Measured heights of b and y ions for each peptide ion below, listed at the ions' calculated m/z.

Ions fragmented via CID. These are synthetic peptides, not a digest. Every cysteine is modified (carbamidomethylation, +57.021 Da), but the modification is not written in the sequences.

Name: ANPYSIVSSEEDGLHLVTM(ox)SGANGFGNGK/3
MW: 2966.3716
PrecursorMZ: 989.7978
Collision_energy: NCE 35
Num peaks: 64
283.140 2 b3
318.177 9 y3
347.169 8 y7(2+)
375.199 57 y4
411.199 10 y9(2+)
446.203 21 b4
454.715 6 y10(2+)
522.267 40 y5
528.232 19 y11(2+)
533.235 41 b5
578.756 53 y12(2+)
579.289 127 y6
628.290 122 y13(2+)
646.320 87 b6
684.832 10 y14(2+)
693.331 185 y7
745.388 120 b7
753.362 103 y15(2+)
764.369 186 y8
800.368 45 b15(2+)
809.904 20 y16(2+)
821.390 153 y9
832.420 70 b8
838.415 129 y17(2+)
856.910 106 b16(2+)
895.928 150 y18(2+)
906.444 226 b17(2+)
908.422 151 y10
919.452 43 b9
956.968 64 b18(2+)
960.449 267 y19(2+)
1024.971 162 y20(2+)
1030.486 94 b19(2+)
1048.495 15 b10
1055.458 75 y11
1068.487 501 y21(2+)
1074.002 84 b20(2+)
1102.512 210 b21(2+)
1112.003 990 y22(2+)
1156.505 239 y12
1161.537 999 y23(2+)
1177.537 51 b11
1195.052 76 b23(2+)
1218.079 277 y24(2+)
1223.563 95 b24(2+)
1255.574 50 y13
1261.595 407 y25(2+)
1292.564 34 b12
1297.097 69 b25(2+)
1325.608 106 b26(2+)
1343.127 50 y26(2+)
1349.586 34 b13
1368.658 21 y14
1382.630 211 b27(2+)
1391.653 750 y27(2+)
1411.140 45 b28(2+)
1448.675 4 y28(2+)
1462.670 32 b14
1505.717 10 y15
1599.729 20 b15
1618.801 13 y16
1675.822 12 y17
1712.813 9 b16
1811.881 64 b17

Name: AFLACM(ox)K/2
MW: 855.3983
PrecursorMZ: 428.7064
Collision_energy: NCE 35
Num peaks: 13
147.113 4 y1
219.113 432 b2
294.148 12 y2
319.654 193 y5(2+)
332.197 197 b3
393.188 82 y6(2+)
403.234 77 b4
454.179 141 y3
525.216 491 y4
563.265 10 b5
638.300 999 y5
710.300 15 b6
785.368 6 y6

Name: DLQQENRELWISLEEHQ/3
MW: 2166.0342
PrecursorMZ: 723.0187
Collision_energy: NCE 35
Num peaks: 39
229.118 5 b2
284.135 38 y2
328.156 1 y5(2+)
357.177 9 b3
413.178 69 y3
428.214 46 y7(2+)
442.715 11 b7(2+)
485.235 11 b4
507.236 55 b8(2+)
521.254 59 y8(2+)
542.221 273 y4
563.778 156 b9(2+)
577.796 11 y9(2+)
614.278 17 b5
655.305 248 y5
656.818 999 b10(2+)
713.360 418 b11(2+)
742.337 723 y6
756.876 273 b12(2+)
777.389 37 y12(2+)
813.418 121 b13(2+)
841.910 43 y13(2+)
855.421 325 y7
877.939 207 b14(2+)
884.422 14 b7
905.940 69 y14(2+)
942.460 102 b15(2+)
969.969 35 y15(2+)
1010.990 505 b16(2+)
1013.465 45 b8
1026.511 2 y16(2+)
1041.500 134 y8
1126.549 151 b9
1154.584 9 y9
1283.627 1 y10
1312.628 52 b10
1425.712 13 b11
1512.744 1 b12
1625.828 1 b13

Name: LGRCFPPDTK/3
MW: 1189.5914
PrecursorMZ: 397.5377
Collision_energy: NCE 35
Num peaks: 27
124.584 2 y2(2+)
147.113 28 y1
164.111 4 b3(2+)
171.113 11 b2
182.097 4 y3(2+)
230.624 59 y4(2+)
244.126 17 b4(2+)
248.160 478 y2
279.150 194 y5(2+)
317.660 284 b5(2+)
327.214 12 b3
352.684 243 y6(2+)
363.187 32 y3
366.187 455 b6(2+)
414.713 20 b7(2+)
432.700 13 y7(2+)
460.240 387 y4
472.226 999 b8(2+)
487.245 50 b4
510.750 40 y8(2+)
522.750 60 b9(2+)
539.261 212 y9(2+)
557.293 430 y5
634.313 200 b5
704.361 4 y6
731.366 4 b6
864.392 1 y7

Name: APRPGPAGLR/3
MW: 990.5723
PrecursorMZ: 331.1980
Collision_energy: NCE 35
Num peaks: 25
144.605 3 y2(2+)
163.103 14 b3(2+)
169.097 44 b2
173.116 16 y3(2+)
175.119 141 y1
211.629 10 b4(2+)
240.140 35 b5(2+)
257.161 415 y5(2+)
288.666 295 b6(2+)
324.185 864 b7(2+)
325.198 356 b3
334.198 8 y7(2+)
345.224 631 y3
352.696 50 b8(2+)
409.238 27 b9(2+)
412.248 352 y8(2+)
416.262 346 y4
422.251 74 b4
460.775 999 y9(2+)
479.272 380 b5
513.314 31 y5
570.336 17 y6
576.325 11 b6
647.362 8 b7
667.389 6 y7

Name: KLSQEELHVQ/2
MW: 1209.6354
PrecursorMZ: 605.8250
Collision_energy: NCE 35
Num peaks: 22
242.186 32 b2
246.145 108 y2
313.169 2 y5(2+)
329.218 16 b3
358.185 2 b6(2+)
383.204 90 y3
457.277 11 b4
483.256 999 b8(2+)
485.235 18 y8(2+)
496.288 150 y4
532.790 398 b9(2+)
541.777 87 y9(2+)
586.320 31 b5
625.330 45 y5
715.362 135 b6
754.373 72 y6
828.446 191 b7
882.432 30 y7
965.505 335 b8
969.464 292 y8
1064.573 160 b9
1082.548 146 y9

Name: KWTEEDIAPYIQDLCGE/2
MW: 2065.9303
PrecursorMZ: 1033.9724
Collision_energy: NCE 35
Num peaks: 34
315.182 1 b2
365.113 37 y3
416.229 3 b3
478.197 12 y4
487.235 2 b8(2+)
545.272 9 b4
593.224 23 y5
617.293 15 b10(2+)
674.314 19 b5
721.282 101 y6
789.341 38 b6
795.378 9 b13(2+)
834.366 74 y7
851.920 6 b14(2+)
902.425 408 b7
931.935 40 b15(2+)
960.446 35 b16(2+)
973.463 999 b8
997.430 19 y8
1070.515 13 b9
1094.482 973 y9
1165.519 442 y10
1233.579 101 b10
1278.604 28 y11
1346.663 203 b11
1393.630 25 y12
1474.721 85 b12
1522.673 14 y13
1589.748 21 b13
1651.716 8 y14
1702.832 66 b14
1752.763 6 y15
1862.863 1 b15
1938.843 1 y16

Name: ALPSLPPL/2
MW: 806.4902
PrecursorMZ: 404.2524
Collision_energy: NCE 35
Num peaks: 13
132.102 22 y1
185.128 34 b2
229.155 16 y2
282.181 25 b3
326.207 999 y3
369.213 18 b4
439.292 3 y4
482.297 192 b5
526.324 3 y5
579.350 19 b6
623.376 120 y6
676.403 19 b7
736.460 1 y7

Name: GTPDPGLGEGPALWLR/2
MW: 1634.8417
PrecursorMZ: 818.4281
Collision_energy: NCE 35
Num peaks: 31
256.129 1 b3
288.203 15 y2
371.156 4 b4
468.209 3 b5
474.282 39 y3
499.775 2 y9(2+)
525.230 7 b6
556.317 6 y10(2+)
584.827 2 y11(2+)
587.366 14 y4
633.354 699 y12(2+)
638.314 75 b7
658.404 3 y5
695.336 11 b8
739.394 999 y14(2+)
755.456 32 y6
812.478 79 y7
824.378 8 b9
881.400 12 b10
941.520 26 y8
978.453 3 b11
998.542 184 y9
1049.490 5 b12
1111.626 19 y10
1162.574 28 b13
1168.647 13 y11
1265.700 116 y12
1348.653 13 b14
1380.727 9 y13
1461.737 13 b15
1477.780 8 y14

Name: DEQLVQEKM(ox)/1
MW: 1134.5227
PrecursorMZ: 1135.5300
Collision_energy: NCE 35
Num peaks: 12
373.135 101 b3
423.191 129 y3
486.219 345 b4
551.249 265 y4
585.288 512 b5
650.318 223 y5
713.346 345 b6
763.402 122 y6
842.389 999 b7
891.460 142 y7
970.484 208 b8
1020.503 550 y8

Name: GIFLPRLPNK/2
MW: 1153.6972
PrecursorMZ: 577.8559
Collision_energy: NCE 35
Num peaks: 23
171.113 13 b2
261.156 29 y2
314.200 1 y5(2+)
318.181 388 b3
358.208 57 y3
362.727 82 y6(2+)
399.255 2 b7(2+)
419.269 138 y7(2+)
431.265 50 b4
447.782 7 b8(2+)
471.293 19 y4
492.803 493 y8(2+)
504.803 2 b9(2+)
528.318 6 b5
549.345 44 y9(2+)
627.394 28 y5
684.419 29 b6
724.446 999 y6
797.503 100 b7
837.531 137 y7
894.556 8 b8
984.599 114 y8
1008.599 50 b9